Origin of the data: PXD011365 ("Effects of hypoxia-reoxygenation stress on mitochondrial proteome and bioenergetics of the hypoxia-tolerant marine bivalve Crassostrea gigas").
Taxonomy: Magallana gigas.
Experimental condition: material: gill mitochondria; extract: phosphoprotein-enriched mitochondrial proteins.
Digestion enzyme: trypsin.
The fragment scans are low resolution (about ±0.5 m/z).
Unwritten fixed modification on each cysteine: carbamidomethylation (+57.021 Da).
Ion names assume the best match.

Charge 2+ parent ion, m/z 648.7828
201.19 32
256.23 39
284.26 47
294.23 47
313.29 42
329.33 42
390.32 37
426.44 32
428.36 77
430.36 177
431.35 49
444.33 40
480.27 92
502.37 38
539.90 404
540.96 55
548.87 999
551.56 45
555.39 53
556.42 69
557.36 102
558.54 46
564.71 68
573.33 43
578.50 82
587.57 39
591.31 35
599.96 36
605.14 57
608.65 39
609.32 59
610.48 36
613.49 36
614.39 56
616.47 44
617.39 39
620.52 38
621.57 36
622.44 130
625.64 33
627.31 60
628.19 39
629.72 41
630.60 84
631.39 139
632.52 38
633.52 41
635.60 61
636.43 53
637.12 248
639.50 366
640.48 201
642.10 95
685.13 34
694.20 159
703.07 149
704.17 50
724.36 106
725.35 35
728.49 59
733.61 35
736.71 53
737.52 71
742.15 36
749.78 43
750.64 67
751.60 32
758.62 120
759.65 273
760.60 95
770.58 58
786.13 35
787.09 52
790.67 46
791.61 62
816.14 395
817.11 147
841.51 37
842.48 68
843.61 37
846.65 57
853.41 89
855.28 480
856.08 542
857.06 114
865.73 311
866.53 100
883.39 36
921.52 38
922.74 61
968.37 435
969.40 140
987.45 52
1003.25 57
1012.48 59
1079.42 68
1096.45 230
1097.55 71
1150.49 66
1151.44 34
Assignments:
* 294.23 = y2
* 480.27 = y4
* 609.32 = y5
* 724.36 = y6
* 853.41 = y7
* 968.37 = y8
* 1096.45 = y9
* 548.87 = y9++
* 201.19 = b2
* 444.33 = b4
* 573.33 = b5
* 1003.25 = b9
* 1150.49 = b10
* 591.31 = y5-H2O
* 1079.42 = y9-NH3
* 539.90 = y9-H2O++
* 639.50 = precursor-H2O++
* 725.35 = y6 isotope
* 969.40 = y8 isotope
* 1097.55 = y9 isotope
* 1151.44 = b10 isotope
Best candidate: SLQDEDEDAFK
Estimated probability: 99%
Chemical formula: C54H81N13O24
Calculated monoisotopic mass: 1295.5517 Da
Bonds covered: 8 of 10
Measured neutral mass: 1295.551 Da